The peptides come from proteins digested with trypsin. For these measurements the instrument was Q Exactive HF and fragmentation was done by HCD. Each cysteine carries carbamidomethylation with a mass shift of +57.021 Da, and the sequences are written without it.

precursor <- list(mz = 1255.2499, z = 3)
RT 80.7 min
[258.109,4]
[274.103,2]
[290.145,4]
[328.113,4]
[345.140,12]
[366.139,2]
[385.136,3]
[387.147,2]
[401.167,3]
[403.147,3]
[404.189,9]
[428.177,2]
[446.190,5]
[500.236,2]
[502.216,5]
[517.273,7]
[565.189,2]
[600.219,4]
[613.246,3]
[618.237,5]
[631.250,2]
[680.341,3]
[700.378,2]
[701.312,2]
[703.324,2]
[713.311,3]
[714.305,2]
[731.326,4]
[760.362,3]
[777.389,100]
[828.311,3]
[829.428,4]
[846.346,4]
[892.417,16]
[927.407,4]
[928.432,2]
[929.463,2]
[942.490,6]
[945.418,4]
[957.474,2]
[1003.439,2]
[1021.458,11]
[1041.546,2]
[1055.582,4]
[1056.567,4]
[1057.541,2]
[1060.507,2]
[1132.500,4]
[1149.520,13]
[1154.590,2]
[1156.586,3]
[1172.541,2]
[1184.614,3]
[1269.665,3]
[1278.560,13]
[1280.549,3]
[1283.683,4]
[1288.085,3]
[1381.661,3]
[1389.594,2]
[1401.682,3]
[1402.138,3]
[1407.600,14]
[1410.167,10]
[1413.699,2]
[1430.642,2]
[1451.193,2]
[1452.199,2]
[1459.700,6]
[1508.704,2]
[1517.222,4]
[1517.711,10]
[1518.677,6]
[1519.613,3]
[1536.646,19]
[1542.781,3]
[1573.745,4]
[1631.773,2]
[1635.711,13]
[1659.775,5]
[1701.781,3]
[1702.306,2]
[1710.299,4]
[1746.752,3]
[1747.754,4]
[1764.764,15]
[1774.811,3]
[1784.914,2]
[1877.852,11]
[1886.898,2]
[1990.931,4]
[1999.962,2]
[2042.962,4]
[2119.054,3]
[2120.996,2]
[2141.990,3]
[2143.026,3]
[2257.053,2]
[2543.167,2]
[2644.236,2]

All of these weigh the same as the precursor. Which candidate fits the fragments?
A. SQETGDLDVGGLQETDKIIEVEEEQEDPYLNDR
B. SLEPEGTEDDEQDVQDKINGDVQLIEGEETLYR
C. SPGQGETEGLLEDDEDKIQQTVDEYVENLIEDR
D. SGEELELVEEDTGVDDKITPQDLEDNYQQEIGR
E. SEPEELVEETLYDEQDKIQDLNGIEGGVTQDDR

The peptide is SQETGDLDVGGLQETDKIIEVEEEQEDPYLNDR (A).

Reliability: near certain
Labelled peaks:
777.389 → y6
1536.646 → y12
892.417 → y7
1764.764 → y14
1407.600 → y11
1149.520 → y9
1278.560 → y10
1635.711 → y13
345.140 → b3
1877.852 → y15
1021.458 → y8
1517.711 → y26²⁺ isotope
1410.167 → y24²⁺
404.189 → y3
517.273 → y4
1459.700 → y25²⁺
618.237 → b6
1659.775 → y29²⁺
446.190 → b4
1517.222 → y26²⁺
600.219 → b6-H2O
1573.745 → y27²⁺
945.418 → b9
846.346 → b8
1990.931 → y16
731.326 → b7
1710.299 → y30²⁺
290.145 → y2
1132.500 → y9-NH3
258.109 → internal QE
927.407 → b9-H2O
1747.754 → y14-H2O isotope
328.113 → b3-NH3
713.311 → b7-H2O
760.362 → y6-NH3
1519.613 → y12-NH3
1774.811 → y31²⁺
403.147 → internal ETGD
1288.085 → y21-NH3²⁺
1381.661 → y23²⁺
401.167 → internal GDLD
1746.752 → y14-H2O
1701.781 → y30-NH3²⁺
680.341 → y5
1999.962 → b19
703.324 → a7
1508.704 → y26-NH3²⁺
1886.898 → b18
1003.439 → y8-H2O
1389.594 → y11-H2O
1172.541 → b12
274.103 → internal TGD
428.177 → b4-H2O
1451.193 → y25-NH3²⁺